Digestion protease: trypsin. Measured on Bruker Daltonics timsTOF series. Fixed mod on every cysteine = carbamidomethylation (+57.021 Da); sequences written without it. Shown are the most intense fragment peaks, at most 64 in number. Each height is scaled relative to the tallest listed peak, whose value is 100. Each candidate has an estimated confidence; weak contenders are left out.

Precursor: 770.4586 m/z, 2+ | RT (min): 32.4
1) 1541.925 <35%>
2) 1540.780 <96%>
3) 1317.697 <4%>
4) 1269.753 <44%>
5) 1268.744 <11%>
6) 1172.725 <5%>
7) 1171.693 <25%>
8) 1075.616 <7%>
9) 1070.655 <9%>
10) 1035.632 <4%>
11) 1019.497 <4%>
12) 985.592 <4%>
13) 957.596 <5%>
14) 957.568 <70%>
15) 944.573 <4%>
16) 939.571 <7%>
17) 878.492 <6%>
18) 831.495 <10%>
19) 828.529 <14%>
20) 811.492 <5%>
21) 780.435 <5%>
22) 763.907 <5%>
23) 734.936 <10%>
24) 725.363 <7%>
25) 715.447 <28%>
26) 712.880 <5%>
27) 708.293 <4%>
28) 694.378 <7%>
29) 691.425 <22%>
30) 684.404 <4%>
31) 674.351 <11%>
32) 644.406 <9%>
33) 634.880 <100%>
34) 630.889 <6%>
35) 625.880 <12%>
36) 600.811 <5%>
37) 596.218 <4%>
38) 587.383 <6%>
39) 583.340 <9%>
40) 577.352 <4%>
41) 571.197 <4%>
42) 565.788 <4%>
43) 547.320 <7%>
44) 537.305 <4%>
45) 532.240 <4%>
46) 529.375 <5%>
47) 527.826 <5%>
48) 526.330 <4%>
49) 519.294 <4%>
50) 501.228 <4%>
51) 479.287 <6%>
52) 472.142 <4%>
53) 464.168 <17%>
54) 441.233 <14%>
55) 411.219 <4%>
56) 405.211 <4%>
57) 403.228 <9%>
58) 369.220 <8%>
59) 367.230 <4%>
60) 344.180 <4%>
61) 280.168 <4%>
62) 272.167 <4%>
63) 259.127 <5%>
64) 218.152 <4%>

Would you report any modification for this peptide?
No reportable modification.

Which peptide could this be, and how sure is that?
ASLPTIELALKQGAK - high, 99%

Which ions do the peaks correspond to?
* 218.152 = y2
* 344.180 = internal-TIE
* 369.220 = b4
* 403.228 = y4
* 441.233 = internal-PTIE
* 479.287 = y9 2+
* 577.352 = y11-H2O 2+
* 583.340 = b6
* 625.880 = y12-H2O 2+
* 634.880 = y12 2+
* 644.406 = y6
* 691.425 = y13 2+
* 694.378 = b7-H2O
* 715.447 = y7
* 734.936 = y14 2+
* 811.492 = y8-NH3
* 828.529 = y8
* 878.492 = b9-H2O
* 939.571 = y9-H2O
* 957.568 = y9
* 1070.655 = y10
* 1171.693 = y11
* 1268.744 = y12